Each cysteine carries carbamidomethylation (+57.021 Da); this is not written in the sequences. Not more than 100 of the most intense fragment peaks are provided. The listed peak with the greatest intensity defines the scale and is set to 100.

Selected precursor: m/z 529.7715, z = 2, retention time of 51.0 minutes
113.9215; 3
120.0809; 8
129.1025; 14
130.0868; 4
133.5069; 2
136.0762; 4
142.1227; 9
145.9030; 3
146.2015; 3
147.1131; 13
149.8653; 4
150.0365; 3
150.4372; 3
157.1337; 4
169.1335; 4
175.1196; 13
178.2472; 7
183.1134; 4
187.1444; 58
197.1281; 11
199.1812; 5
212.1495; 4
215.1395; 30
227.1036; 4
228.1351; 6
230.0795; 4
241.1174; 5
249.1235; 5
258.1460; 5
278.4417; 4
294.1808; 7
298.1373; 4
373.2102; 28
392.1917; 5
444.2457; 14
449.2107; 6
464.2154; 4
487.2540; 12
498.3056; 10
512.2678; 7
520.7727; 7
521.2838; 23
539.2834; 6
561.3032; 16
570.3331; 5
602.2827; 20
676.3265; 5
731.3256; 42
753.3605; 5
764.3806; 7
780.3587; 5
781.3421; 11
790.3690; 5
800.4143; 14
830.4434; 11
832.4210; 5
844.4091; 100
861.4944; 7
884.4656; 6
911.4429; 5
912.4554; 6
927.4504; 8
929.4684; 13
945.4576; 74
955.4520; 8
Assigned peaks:
ion	m/z
y1 +K	147.1131
y3 +PE	373.2102
y4 +N	487.2540
y5 +D	602.2827
y6 +E	731.3256
y7 +L	844.4091
y8 +T	945.4576
b2 +IT	215.1395
y1-H2O	129.1025
y1-NH3	130.0868
y2-H2O	258.1460
y8-H2O	927.4504
b2-H2O	197.1281
a2	187.1444
precursor-H2O++	520.7727
int. PE	227.1036
int. DN	230.0795
Candidate sequences:
- ITLEDNPEK, 0.99
Modified residues: none | Elemental formula: C45H75N11O18 | Calculated monoisotopic mass: 1057.5292 Da | Precursor error: -0.7 ppm | Explained intensity: 57% | Backbone bonds with an ion: 7 of 8

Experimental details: Origin (species): Caenorhabditis elegans. Experimental condition: material: whole body; genotype: wild type; treatment: Escherichia coli OP50 (control); time: 12 h post L4 (young adult); medium: peptone-free medium plates. The sample was digested using trypsin. Instrument: Orbitrap Fusion Lumos (fragmentation by HCD).